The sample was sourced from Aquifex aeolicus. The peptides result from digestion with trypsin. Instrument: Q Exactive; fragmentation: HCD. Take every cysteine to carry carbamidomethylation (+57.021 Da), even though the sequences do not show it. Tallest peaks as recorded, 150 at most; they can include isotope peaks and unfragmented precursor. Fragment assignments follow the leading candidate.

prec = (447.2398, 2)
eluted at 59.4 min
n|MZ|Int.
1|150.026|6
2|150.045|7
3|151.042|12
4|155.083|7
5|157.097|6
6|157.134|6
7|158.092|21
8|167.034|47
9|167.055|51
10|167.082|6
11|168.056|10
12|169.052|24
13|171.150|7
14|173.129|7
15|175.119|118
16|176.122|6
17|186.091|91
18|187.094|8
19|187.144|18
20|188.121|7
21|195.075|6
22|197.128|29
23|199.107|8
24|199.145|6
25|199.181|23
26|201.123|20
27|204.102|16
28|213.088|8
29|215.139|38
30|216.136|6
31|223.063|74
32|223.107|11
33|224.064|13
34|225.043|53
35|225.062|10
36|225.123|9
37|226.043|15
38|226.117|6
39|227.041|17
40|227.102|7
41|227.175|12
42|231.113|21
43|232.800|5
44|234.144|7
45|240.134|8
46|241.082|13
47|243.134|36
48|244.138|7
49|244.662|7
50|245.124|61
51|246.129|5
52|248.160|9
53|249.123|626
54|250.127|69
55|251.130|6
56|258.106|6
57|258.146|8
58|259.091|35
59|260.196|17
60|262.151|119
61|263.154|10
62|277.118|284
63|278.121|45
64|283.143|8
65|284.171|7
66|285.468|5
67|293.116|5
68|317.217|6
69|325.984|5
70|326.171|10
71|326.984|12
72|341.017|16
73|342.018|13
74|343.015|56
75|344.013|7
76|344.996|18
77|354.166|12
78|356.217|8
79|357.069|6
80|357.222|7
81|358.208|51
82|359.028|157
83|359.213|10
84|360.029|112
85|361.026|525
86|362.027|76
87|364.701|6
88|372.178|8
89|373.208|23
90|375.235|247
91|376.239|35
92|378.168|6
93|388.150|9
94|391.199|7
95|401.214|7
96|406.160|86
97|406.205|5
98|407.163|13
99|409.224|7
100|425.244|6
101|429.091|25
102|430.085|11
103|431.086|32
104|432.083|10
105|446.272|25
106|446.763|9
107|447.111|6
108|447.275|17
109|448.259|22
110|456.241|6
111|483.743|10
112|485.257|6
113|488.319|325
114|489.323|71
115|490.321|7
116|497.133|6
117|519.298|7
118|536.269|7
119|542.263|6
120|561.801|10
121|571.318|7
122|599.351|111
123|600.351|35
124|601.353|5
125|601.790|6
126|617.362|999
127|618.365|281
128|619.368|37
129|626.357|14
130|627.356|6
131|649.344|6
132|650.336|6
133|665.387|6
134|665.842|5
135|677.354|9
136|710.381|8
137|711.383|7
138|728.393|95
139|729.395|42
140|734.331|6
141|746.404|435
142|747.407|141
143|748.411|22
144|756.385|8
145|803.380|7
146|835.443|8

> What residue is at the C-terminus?
It is arginine (R).

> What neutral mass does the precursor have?
Result 892.465 Da; calc: (m/z − 1.00728) × 2.

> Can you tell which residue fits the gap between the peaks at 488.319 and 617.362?
The residue matching the gap of 129.043 is glutamate (E), residue mass 129.043.

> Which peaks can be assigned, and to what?
175.12 [y1], 262.15 [y2], 375.24 [y3], 488.32 [y4], 244.66 [y4²⁺], 617.36 [y5], 746.40 [y6], 277.12 [b2], 406.16 [b3], 158.09 [y1-NH3], 245.12 [y2-NH3], 357.22 [y3-H2O], 358.21 [y3-NH3], 599.35 [y5-H2O], 728.39 [y6-H2O], 364.70 [y6-H2O²⁺], 388.15 [b3-H2O], 249.12 [a2], 378.17 [a3], 173.13 [int IS-CO], 199.18 [int II-CO], 201.12 [int IS], 215.14 [int EI-CO], 225.12 [int EI-H2O], 227.18 [int II], 241.08 [int EE-H2O], 243.13 [int EI], 259.09 [int EE], 354.17 [int EEI-H2O], 356.22 [int EII], 372.18 [int EEI], 485.26 [int EEII], 176.12 [y1 13C], 244.14 [int EI 13C], 246.13 [y2-NH3 13C], 250.13 [a2 13C], 251.13 [a2 13C2], 263.15 [y2 13C], 278.12 [b2 13C], 359.21 [y3-NH3 13C], 376.24 [y3 13C], 407.16 [b3 13C], 489.32 [y4 13C], 600.35 [y5-H2O 13C], 601.35 [y5-H2O 13C2], 618.37 [y5 13C], 619.37 [y5 13C2], 729.40 [y6-H2O 13C], 747.41 [y6 13C], 748.41 [y6 13C2]

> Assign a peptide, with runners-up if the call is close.
FEEIISR
Posterior probability: 99%

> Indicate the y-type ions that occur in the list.
y1, y2, y3, y4, y5 and y6.